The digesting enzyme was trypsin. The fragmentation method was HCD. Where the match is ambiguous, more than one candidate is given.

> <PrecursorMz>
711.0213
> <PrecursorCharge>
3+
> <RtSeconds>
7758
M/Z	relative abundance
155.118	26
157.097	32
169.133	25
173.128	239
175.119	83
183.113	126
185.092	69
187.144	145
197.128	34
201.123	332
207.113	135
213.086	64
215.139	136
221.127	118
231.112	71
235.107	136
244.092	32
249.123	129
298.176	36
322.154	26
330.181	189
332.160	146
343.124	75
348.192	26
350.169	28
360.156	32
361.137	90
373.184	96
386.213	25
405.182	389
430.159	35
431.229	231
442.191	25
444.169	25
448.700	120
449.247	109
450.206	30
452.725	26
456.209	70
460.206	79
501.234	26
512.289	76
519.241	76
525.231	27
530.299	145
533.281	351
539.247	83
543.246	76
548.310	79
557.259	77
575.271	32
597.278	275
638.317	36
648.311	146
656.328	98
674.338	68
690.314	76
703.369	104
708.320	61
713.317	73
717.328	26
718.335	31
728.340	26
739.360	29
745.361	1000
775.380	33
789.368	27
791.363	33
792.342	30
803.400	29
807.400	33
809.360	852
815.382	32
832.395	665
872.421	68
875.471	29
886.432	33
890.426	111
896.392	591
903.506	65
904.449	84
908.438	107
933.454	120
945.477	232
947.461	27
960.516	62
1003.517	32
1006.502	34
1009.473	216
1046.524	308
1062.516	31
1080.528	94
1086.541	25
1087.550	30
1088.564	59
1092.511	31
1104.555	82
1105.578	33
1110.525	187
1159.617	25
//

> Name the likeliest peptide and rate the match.
VTFTVGSDTITLSPDFQM[Oxidation]R
Posterior probability: 0.90

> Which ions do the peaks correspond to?
157.097: int(VG), 173.128: a2, 175.119: y1, 183.113: b2-18, 185.092: int(SP), 187.144: int(TI-28), 197.128: int(TI-18), 201.123: b2, 213.086: int(PD), 215.139: int(TI), 221.127: int(TF-28), 231.112: int(TF-18), 249.123: int(TF), 298.176: int(LSP), 322.154: y2, 330.181: b3-18, 332.160: int(TFT-18), 348.192: b3, 350.169: int(TFT), 360.156: int(PDF), 361.137: int(GSDT), 373.184: y6-64^2, 386.213: y3-64, 405.182: y6^2, 431.229: b4-18, 448.700: y7^2, 449.247: b4, 450.206: y3, 530.299: b5-18, 533.281: y4-64, 548.310: b5, 597.278: y4, 648.311: y5-64, 674.338: b7-18, 745.361: y6-64, 789.368: b8-18, 791.363: y6-18, 792.342: y6-17, 807.400: b8, 809.360: y6, 832.395: y7-64, 890.426: b9-18, 896.392: y7, 908.438: b9, 945.477: y8-64, 1003.517: b10-18, 1009.473: y8, 1046.524: y9-64, 1092.511: y9-18, 1104.555: b11-18, 1110.525: y9, 1159.617: y10-64

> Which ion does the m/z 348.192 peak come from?
The m/z 348.192 peak is b3, meaning the first 3 residues (VTF), charge 1+.

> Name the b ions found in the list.
b2, b3, b4, b5, b8 and b9.

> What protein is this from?
Cell wall surface anchor family protein (B9G79_04875, A0A1Z3N669, Bdellovibrio bacteriovorus), residues 142 to 160.

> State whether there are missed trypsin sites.
None.